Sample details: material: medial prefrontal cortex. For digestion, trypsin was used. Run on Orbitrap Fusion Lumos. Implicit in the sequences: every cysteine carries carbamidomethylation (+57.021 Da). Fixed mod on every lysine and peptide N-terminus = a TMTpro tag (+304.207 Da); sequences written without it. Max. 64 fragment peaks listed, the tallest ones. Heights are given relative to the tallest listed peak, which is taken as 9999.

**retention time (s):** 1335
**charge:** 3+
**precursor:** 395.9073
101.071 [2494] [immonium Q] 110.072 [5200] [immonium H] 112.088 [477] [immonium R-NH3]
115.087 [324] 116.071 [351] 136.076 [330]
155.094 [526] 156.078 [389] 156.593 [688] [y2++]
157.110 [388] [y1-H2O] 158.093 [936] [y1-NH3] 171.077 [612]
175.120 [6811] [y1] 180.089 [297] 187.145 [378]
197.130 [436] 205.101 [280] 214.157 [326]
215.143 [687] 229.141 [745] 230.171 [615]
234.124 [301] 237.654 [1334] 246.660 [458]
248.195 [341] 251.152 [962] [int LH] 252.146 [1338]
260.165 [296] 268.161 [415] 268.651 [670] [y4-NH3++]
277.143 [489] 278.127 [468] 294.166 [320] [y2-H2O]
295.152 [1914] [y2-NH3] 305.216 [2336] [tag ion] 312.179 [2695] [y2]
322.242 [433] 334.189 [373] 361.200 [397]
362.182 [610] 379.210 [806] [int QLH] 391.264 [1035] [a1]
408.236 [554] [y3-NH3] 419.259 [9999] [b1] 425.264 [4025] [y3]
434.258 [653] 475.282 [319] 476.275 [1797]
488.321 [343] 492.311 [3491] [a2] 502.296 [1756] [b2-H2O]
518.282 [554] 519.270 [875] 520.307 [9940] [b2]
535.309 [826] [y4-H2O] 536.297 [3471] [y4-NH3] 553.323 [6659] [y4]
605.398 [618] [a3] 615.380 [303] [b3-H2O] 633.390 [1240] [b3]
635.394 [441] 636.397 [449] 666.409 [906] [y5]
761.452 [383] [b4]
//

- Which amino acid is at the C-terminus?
  R, that is, arginine.

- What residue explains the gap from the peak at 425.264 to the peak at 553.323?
  Here the gap is 128.059, a match for glutamine (Q) with its residue mass of 128.059.

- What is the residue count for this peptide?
  7 residues in total.

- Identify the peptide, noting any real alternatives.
  NTLQLHR (prob. 0.99)

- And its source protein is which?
  Large ribosomal subunit protein eL15 (Rpl15, Q9CZM2), residues 196 to 202.